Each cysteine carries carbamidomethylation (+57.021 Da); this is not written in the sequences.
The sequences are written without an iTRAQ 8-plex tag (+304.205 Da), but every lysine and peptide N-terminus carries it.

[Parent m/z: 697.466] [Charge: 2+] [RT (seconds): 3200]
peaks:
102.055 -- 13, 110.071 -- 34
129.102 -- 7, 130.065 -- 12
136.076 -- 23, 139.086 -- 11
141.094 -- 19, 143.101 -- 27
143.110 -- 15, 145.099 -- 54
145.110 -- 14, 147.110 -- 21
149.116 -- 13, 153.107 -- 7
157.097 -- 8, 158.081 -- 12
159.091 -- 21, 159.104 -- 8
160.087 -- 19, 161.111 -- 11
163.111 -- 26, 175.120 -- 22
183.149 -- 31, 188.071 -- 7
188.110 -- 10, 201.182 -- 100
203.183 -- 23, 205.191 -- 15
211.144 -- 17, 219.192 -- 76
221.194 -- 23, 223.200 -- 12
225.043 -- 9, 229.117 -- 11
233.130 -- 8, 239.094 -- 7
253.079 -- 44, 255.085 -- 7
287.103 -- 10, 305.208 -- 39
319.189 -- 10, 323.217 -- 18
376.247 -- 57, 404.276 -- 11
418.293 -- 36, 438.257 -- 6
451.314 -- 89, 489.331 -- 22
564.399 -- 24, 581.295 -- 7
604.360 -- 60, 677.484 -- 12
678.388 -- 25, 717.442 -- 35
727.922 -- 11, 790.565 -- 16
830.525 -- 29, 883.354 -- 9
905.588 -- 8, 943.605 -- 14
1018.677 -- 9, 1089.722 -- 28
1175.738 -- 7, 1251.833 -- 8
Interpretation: ALDLLLK
Probability: 50%
Not ruled out: AIDLLIK [50%]
Mass alone cannot separate the I and L versions.
Precursor neutral mass: 1392.917 Da
Interpreted peaks (top candidate): 451.314 (y1), 604.360 (b3), 376.247 (b1), 717.442 (b4), 830.525 (b5), 564.399 (y2), 489.331 (b2), 790.565 (y4), 943.605 (b6), 677.484 (y3), 1018.677 (y6), 905.588 (y5)

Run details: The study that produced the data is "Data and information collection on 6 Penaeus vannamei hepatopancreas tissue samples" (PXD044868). The sample is from Penaeus vannamei. The sample: material: hepatopancreas; treatment: white spot syndrome virus infection; time: 12 h post infection. Protease: trypsin. Spectrometer: Q Exactive HF.